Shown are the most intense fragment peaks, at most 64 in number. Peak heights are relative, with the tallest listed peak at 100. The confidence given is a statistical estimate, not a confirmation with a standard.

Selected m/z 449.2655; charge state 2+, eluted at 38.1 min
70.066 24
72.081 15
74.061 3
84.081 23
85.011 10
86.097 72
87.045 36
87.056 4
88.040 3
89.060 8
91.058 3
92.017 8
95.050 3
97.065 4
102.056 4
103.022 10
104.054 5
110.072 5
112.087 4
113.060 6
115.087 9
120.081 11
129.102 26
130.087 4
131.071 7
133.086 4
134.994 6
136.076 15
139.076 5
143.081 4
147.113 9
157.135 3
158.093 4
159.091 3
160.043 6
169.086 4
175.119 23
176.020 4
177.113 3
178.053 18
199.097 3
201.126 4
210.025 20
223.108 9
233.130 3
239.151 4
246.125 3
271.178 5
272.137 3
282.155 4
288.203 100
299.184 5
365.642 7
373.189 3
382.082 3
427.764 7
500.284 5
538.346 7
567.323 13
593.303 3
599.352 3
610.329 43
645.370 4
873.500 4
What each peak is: imm P 70.066; imm V 72.081; imm L/I 86.097; imm D 88.040; imm R-NH3 112.087; a1 115.087; b1 143.081; y1-NH3 158.093; y1 175.119; b4-H2O²⁺ 239.151; y2-NH3 271.178; b2-NH3 282.155; y2 288.203; b2 299.184; y4 500.284; b5-NH3 593.303; y5 599.352; b5 610.329
Interpretation: [Carbamyl]-VRVPDIR
Match probability: 80%
Runners-up: nothing close
Measured neutral mass: 896.516 Da

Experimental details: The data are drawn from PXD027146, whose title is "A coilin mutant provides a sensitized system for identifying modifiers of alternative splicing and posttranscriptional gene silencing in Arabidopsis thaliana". Source organism: Arabidopsis thaliana. Recorded for this sample: strain: Col-0; material: seedlings; time: 2 weeks old. Protease for the digest: trypsin. Instrument: Q Exactive, HCD.